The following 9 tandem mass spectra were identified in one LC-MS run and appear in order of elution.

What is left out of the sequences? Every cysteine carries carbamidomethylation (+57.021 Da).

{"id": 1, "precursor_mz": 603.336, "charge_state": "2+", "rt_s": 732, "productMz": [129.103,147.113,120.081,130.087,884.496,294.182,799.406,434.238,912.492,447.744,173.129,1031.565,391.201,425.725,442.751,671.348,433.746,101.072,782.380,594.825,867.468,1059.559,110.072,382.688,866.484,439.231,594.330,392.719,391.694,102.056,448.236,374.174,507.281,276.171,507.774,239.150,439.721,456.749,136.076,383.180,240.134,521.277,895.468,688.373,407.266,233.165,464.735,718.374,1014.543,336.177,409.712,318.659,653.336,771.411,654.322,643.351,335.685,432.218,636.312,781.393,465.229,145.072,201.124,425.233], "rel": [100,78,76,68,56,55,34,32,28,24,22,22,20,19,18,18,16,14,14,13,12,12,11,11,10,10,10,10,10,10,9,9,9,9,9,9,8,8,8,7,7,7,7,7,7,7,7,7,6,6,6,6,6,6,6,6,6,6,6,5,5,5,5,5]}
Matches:
* QKREEQLFK - 98%
Modifications: none
Chemical formula: C53H88N16O16
Annotated peaks:
| m/z | ion |
|---|---|
| 147.11 | y1 |
| 294.18 | y2 |
| 407.27 | y3 |
| 671.35 | b5 |
| 336.18 | b5²⁺ |
| 799.41 | b6 |
| 912.49 | b7 |
| 456.75 | b7²⁺ |
| 1059.56 | b8 |
| 129.10 | y1-H2O |
| 130.09 | y1-NH3 |
| 276.17 | y2-H2O |
| 239.15 | b2-H2O |
| 240.13 | b2-NH3 |
| 653.34 | b5-H2O |
| 654.32 | b5-NH3 |
| 781.39 | b6-H2O |
| 782.38 | b6-NH3 |
| 391.20 | b6-H2O²⁺ |
| 391.69 | b6-NH3²⁺ |
| 895.47 | b7-NH3 |
| 447.74 | b7-H2O²⁺ |
| 448.24 | b7-NH3²⁺ |
| 521.28 | b8-H2O²⁺ |
| 101.07 | a1 |
| 643.35 | a5 |
| 771.41 | a6 |
| 884.50 | a7 |
| 1031.57 | a8 |
| 594.33 | precursor-H2O²⁺ |
| 594.83 | precursor-NH3²⁺ |
| 102.06 | imm(E) |
| 120.08 | imm(F) |

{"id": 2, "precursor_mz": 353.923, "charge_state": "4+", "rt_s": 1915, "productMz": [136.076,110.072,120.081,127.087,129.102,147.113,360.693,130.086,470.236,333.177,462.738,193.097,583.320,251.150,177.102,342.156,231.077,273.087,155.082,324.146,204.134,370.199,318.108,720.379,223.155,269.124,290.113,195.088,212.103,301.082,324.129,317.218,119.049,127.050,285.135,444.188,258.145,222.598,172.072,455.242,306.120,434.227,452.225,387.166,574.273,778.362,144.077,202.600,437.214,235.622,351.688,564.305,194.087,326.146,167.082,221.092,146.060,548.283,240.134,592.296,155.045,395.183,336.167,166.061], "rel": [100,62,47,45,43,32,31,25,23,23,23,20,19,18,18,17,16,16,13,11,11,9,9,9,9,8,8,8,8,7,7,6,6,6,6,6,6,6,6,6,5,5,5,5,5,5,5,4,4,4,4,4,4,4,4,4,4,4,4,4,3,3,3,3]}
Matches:
* GPNGYGFHLHGEK - 99%
Modifications: none
Chemical formula: C64H89N19O18
Annotated peaks:
| m/z | ion |
|---|---|
| 147.11 | y1 |
| 333.18 | y3 |
| 470.24 | y4 |
| 235.62 | y4²⁺ |
| 583.32 | y5 |
| 720.38 | y6 |
| 360.69 | y6²⁺ |
| 434.23 | y7²⁺ |
| 462.74 | y8²⁺ |
| 155.08 | b2 |
| 269.12 | b3 |
| 326.15 | b4 |
| 129.10 | y1-H2O |
| 130.09 | y1-NH3 |
| 258.15 | y2-H2O |
| 452.23 | y4-H2O |
| 351.69 | y6-H2O²⁺ |
| 127.09 | a2 |
| 144.08 | internal NG-CO |
| 172.07 | internal NG |
| 193.10 | internal GY-CO |
| 195.09 | internal HG |
| 212.10 | internal PN |
| 221.09 | internal GY |
| 223.16 | internal HL-CO |
| 251.15 | internal HL |
| 285.14 | internal FH |
| 306.12 | internal HGE-H2O |
| 324.13 | internal HGE |
| 342.16 | internal GFH |
| 437.21 | internal LHGE |
| 455.24 | internal GFHL |
| 110.07 | imm(H) |
| 120.08 | imm(F) |
| 136.08 | imm(Y) |

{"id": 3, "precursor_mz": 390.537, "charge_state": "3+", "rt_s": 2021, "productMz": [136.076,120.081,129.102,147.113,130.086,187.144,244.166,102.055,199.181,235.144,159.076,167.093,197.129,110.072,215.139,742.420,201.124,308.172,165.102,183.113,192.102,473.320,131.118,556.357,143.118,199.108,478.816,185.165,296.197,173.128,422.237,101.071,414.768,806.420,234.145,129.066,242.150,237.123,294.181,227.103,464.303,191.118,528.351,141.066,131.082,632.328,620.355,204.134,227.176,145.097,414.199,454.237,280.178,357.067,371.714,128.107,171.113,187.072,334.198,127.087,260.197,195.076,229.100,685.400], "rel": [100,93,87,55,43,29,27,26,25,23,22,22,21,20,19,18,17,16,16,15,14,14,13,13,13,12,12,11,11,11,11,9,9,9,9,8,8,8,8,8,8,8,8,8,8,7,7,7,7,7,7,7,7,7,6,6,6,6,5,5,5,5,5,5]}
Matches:
* VYTGEM(ox)GRLK - 99%
Modifications: oxidation on M6
Chemical formula: C50H84N14O16S
Annotated peaks:
| m/z | ion |
|---|---|
| 147.11 | y1 |
| 260.20 | y2 |
| 473.32 | y4 |
| 620.36 | y5 |
| 806.42 | y7 |
| 454.24 | y8²⁺ |
| 129.10 | y1-H2O |
| 130.09 | y1-NH3 |
| 556.36 | y5-CH4SO |
| 685.40 | y6-CH4SO |
| 742.42 | y7-CH4SO |
| 422.24 | y8-CH4SO²⁺ |
| 235.14 | a2 |
| 102.06 | imm(E) |
| 136.08 | imm(Y) |

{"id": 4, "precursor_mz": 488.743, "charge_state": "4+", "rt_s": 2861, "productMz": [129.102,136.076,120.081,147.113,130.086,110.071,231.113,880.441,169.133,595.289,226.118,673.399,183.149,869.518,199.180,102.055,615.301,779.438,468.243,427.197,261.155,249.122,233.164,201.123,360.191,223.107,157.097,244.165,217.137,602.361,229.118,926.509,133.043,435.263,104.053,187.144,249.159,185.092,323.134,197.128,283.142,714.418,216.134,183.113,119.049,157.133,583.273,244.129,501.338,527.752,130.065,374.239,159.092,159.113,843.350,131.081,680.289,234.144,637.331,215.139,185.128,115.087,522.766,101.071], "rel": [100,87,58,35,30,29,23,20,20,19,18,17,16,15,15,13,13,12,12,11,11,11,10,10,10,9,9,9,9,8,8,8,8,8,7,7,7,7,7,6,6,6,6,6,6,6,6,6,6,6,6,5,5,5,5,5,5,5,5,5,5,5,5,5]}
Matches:
* CM(ox)RSKPSYFAERLYK - 90%
Modifications: oxidation on M2
Chemical formula: C86H134N24O24S2
Annotated peaks:
| m/z | ion |
|---|---|
| 147.11 | y1 |
| 779.44 | y6 |
| 926.51 | y7 |
| 637.33 | y10²⁺ |
| 129.10 | y1-H2O |
| 130.09 | y1-NH3 |
| 615.30 | b5-CH4SO |
| 133.04 | a1 |
| 102.06 | imm(E) |
| 104.05 | imm(M) |
| 120.08 | imm(F) |
| 136.08 | imm(Y) |

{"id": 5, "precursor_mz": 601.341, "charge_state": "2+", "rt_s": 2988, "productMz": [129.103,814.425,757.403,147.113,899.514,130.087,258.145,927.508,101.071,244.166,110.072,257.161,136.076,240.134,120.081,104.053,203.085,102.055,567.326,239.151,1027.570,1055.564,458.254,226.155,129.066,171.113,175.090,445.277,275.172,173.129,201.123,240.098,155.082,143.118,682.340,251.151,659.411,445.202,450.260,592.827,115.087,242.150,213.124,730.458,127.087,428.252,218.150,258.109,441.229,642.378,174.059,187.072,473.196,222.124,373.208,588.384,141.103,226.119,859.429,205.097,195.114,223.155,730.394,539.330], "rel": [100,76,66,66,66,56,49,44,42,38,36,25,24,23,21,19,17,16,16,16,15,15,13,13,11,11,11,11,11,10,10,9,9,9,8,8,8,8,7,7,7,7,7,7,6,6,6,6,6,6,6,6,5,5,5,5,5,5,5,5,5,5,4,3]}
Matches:
* MAVRLADGLQK - 99%
Modifications: none
Chemical formula: C51H92N16O15S
Annotated peaks:
| m/z | ion |
|---|---|
| 147.11 | y1 |
| 275.17 | y2 |
| 445.28 | y4 |
| 203.09 | b2 |
| 458.25 | b4 |
| 642.38 | b6 |
| 757.40 | b7 |
| 814.43 | b8 |
| 927.51 | b9 |
| 1055.56 | b10 |
| 129.10 | y1-H2O |
| 130.09 | y1-NH3 |
| 257.16 | y2-H2O |
| 258.15 | y2-NH3 |
| 428.25 | y4-NH3 |
| 441.23 | b4-NH3 |
| 175.09 | a2 |
| 899.51 | a9 |
| 1027.57 | a10 |
| 592.83 | precursor-NH3²⁺ |
| 143.12 | internal AV-CO |
| 171.11 | internal AV |
| 187.07 | internal AD |
| 242.15 | internal LQ |
| 101.07 | imm(Q) |
| 104.05 | imm(M) |

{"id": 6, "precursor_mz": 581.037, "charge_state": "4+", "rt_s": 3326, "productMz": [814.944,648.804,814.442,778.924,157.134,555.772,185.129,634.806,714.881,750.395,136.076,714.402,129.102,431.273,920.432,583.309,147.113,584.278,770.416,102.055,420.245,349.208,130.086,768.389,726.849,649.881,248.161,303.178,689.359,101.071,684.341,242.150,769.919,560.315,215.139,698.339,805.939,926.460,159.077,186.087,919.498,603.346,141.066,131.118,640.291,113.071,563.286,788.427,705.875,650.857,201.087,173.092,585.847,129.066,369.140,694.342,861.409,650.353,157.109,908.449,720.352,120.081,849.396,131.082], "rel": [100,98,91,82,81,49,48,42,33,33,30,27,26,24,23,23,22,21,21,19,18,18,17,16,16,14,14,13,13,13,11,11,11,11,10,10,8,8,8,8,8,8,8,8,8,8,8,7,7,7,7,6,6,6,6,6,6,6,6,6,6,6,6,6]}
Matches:
* RYTMSRSLDGEVGTGQYATTK - 99%
Modifications: none
Chemical formula: C97H157N29O35S
Annotated peaks:
| m/z | ion |
|---|---|
| 147.11 | y1 |
| 248.16 | y2 |
| 349.21 | y3 |
| 420.25 | y4 |
| 583.31 | y5 |
| 768.39 | y7 |
| 926.46 | y9 |
| 720.35 | y14²⁺ |
| 555.77 | b9²⁺ |
| 584.28 | b10²⁺ |
| 648.80 | b11²⁺ |
| 698.34 | b12²⁺ |
| 726.85 | b13²⁺ |
| 129.10 | y1-H2O |
| 130.09 | y1-NH3 |
| 694.34 | y6-NH3 |
| 908.45 | y9-H2O |
| 640.29 | b11-NH3²⁺ |
| 101.07 | imm(Q) |
| 102.06 | imm(E) |
| 136.08 | imm(Y) |

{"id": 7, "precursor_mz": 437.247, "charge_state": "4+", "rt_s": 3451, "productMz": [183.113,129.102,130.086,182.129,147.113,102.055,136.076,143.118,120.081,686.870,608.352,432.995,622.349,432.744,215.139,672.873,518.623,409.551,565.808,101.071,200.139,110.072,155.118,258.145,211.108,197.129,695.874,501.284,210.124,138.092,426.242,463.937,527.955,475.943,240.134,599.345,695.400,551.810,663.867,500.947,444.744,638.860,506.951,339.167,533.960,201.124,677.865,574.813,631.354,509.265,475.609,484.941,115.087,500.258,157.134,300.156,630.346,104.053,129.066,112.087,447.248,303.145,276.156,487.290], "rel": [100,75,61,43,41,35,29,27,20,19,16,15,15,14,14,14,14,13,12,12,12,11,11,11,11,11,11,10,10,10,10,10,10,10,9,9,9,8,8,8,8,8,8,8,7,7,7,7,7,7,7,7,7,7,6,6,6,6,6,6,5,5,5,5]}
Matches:
* QVELYRNGQRLLEK - 90%
Modifications: none
Chemical formula: C76H128N24O23
Annotated peaks:
| m/z | ion |
|---|---|
| 147.11 | y1 |
| 276.16 | y2 |
| 638.86 | y10²⁺ |
| 426.24 | y10³⁺ |
| 695.40 | y11²⁺ |
| 463.94 | y11³⁺ |
| 506.95 | y12³⁺ |
| 533.96 | b13³⁺ |
| 129.10 | y1-H2O |
| 130.09 | y1-NH3 |
| 258.15 | y2-H2O |
| 630.35 | y10-NH3²⁺ |
| 210.12 | b2-H2O |
| 211.11 | b2-NH3 |
| 339.17 | b3-H2O |
| 101.07 | a1 |
| 200.14 | a2 |
| 432.74 | precursor-H2O⁴⁺ |
| 433.00 | precursor-NH3⁴⁺ |
| 102.06 | imm(E) |
| 112.09 | imm(R-NH3) |
| 136.08 | imm(Y) |

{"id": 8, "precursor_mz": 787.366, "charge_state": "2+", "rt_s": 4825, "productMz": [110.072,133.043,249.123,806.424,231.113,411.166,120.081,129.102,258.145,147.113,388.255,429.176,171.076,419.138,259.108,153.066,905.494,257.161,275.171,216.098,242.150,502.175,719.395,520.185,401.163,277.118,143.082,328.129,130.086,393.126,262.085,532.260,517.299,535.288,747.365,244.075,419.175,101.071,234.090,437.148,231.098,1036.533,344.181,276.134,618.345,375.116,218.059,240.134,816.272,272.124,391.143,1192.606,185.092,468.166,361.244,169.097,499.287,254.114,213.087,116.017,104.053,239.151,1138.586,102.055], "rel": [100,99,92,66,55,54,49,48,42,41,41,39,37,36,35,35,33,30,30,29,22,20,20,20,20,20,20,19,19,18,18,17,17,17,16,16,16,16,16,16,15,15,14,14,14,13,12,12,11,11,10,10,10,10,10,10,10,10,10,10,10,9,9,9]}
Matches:
* EFCTMVSTTELQK - 99%
Modifications: only the fixed ones
Chemical formula: C66H108N16O24S2
Annotated peaks:
| m/z | ion |
|---|---|
| 147.11 | y1 |
| 275.17 | y2 |
| 388.26 | y3 |
| 517.30 | y4 |
| 618.35 | y5 |
| 719.40 | y6 |
| 806.42 | y7 |
| 905.49 | y8 |
| 1036.53 | y9 |
| 277.12 | b2 |
| 437.15 | b3 |
| 129.10 | y1-H2O |
| 130.09 | y1-NH3 |
| 257.16 | y2-H2O |
| 258.15 | y2-NH3 |
| 499.29 | y4-H2O |
| 259.11 | b2-H2O |
| 419.14 | b3-H2O |
| 520.19 | b4-H2O |
| 102.06 | a1 |
| 249.12 | a2 |
| 344.18 | internal TEL |
| 375.12 | internal CTM-H2O |
| 393.13 | internal CTM |
| 419.18 | internal STTE |
| 101.07 | imm(Q) |
| 104.05 | imm(M) |
| 120.08 | imm(F) |
| 133.04 | imm(C(cam)) |

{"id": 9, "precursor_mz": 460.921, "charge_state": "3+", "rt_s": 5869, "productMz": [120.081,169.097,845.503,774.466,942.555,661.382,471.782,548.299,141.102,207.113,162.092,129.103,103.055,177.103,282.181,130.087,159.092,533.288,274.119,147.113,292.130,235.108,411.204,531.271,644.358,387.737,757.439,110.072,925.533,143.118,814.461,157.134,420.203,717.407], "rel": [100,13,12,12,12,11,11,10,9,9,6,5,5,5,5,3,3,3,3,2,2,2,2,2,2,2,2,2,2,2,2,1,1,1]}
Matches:
* FSGFPALINRMK - 99%
Modifications: none
Chemical formula: C64H101N17O15S
Annotated peaks:
| m/z | ion |
|---|---|
| 147.11 | y1 |
| 548.30 | y4 |
| 661.38 | y5 |
| 774.47 | y6 |
| 387.74 | y6²⁺ |
| 845.50 | y7 |
| 942.56 | y8 |
| 471.78 | y8²⁺ |
| 235.11 | b2 |
| 292.13 | b3 |
| 129.10 | y1-H2O |
| 130.09 | y1-NH3 |
| 531.27 | y4-NH3 |
| 644.36 | y5-NH3 |
| 757.44 | y6-NH3 |
| 925.53 | y8-NH3 |
| 274.12 | b3-H2O |
| 207.11 | a2 |
| 141.10 | internal PA-CO |
| 169.10 | internal PA |
| 282.18 | internal PAL |
| 120.08 | imm(F) |

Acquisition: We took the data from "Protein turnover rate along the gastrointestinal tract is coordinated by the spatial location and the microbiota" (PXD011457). This sample is of Mus musculus origin. The sample: fraction: SAX fraction pH 11. Enzyme: trypsin. Precursors were fragmented using HCD.